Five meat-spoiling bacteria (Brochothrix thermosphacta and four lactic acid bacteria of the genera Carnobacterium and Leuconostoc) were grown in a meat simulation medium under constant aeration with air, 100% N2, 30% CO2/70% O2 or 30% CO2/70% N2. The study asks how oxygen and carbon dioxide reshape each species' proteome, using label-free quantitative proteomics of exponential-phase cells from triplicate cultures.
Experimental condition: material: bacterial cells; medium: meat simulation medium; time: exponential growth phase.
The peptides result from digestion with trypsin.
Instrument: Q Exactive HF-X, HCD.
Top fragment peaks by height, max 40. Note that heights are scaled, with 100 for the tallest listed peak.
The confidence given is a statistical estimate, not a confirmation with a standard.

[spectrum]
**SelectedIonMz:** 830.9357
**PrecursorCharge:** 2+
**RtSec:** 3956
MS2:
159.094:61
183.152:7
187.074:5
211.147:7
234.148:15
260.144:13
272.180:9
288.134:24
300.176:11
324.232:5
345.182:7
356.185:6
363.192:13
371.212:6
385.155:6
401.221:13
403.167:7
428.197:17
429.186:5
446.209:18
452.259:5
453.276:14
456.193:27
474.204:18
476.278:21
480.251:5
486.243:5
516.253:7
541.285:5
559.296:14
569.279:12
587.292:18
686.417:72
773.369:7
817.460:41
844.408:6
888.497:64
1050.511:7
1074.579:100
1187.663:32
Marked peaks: 234.148 y2 +SK; 363.192 y3 +E; 476.278 y4 +L; 686.417 y6 +PI; 817.460 y7 +M; 888.497 y8 +A; 1074.579 y9 +W; 1187.663 y10 +L; 187.074 b2 +AD; 474.204 b4 +TW; 587.292 b5 +L; 773.369 b6 +W; 844.408 b7 +A; 345.182 y3-H2O; 456.193 b4-H2O; 569.279 b5-H2O; 446.209 a4; 559.296 a5; 183.152 internal PI-CO; 211.147 internal PI; 272.180 internal WL-CO; 300.176 internal WL; 324.232 internal PIL; 371.212 internal LWA; 385.155 internal DTW-H2O; 401.221 internal TWL; 403.167 internal DTW; 453.276 internal PILE; 516.253 internal DTWL; 159.094 imm. W
Possible sequences:
1. ADTWLWAMPILESK [0.99]
Modified residues: none; Theoretical neutral mass: 1659.8331 Da; Mass error: +14.3 ppm; Intensity explained: 87%; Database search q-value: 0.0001; Protein: HpcH/HpaI aldolase/citrate lyase family protein (RAK27_13175, A0AAW9JWD8); Protein positions: 169-182; Taxon: Carnobacterium maltaromaticum